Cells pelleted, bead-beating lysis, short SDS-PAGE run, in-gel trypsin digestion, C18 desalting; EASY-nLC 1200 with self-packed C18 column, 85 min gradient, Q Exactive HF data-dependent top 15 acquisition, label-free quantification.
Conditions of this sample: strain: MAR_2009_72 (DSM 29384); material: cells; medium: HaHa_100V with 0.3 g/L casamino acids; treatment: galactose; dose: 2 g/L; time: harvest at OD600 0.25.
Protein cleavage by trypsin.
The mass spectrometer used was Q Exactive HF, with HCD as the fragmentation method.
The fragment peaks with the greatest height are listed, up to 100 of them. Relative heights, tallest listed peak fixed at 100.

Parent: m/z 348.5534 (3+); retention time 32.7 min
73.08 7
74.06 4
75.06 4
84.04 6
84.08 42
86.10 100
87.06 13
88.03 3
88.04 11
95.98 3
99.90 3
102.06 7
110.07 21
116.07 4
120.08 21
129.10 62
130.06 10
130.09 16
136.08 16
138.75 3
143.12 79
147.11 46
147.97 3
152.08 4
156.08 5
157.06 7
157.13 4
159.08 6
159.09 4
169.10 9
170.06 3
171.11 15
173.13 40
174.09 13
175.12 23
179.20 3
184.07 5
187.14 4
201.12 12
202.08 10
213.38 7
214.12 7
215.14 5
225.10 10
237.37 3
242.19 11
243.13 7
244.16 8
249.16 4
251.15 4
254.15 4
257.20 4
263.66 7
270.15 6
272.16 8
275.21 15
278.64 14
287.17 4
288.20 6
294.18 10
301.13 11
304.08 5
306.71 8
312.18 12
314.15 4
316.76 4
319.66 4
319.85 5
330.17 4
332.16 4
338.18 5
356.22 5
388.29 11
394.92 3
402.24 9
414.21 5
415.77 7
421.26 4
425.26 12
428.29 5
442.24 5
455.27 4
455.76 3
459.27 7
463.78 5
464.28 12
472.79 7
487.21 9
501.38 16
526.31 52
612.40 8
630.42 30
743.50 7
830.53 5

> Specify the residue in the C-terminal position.
K, that is, lysine.

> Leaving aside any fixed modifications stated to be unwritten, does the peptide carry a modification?
No reportable modification.

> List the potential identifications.
VNSLELLKK
How sure: 99%

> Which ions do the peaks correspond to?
{"immonium L/I": 86.10, "y1-18": 129.10, "y1": 147.11, "immonium K-17": 84.08, "y5": 630.42, "y1-17": 130.09, "y4": 501.38, "y2": 275.21, "immonium N": 87.06, "y8-17^2": 464.28, "y3": 388.29, "y5-18": 612.40, "y5-18^2": 306.71, "immonium E": 102.06, "y7^2": 415.77, "b2": 214.12, "y8^2": 472.79, "y6": 743.50, "immonium E-18": 84.04, "int LEL": 356.22, "y7": 830.53, "y8-18^2": 463.78, "y1^2": 74.06, "int SLE": 330.17}

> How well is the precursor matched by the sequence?
Calc. m/z 348.5535, error -0.3 ppm.

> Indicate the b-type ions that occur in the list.
b2.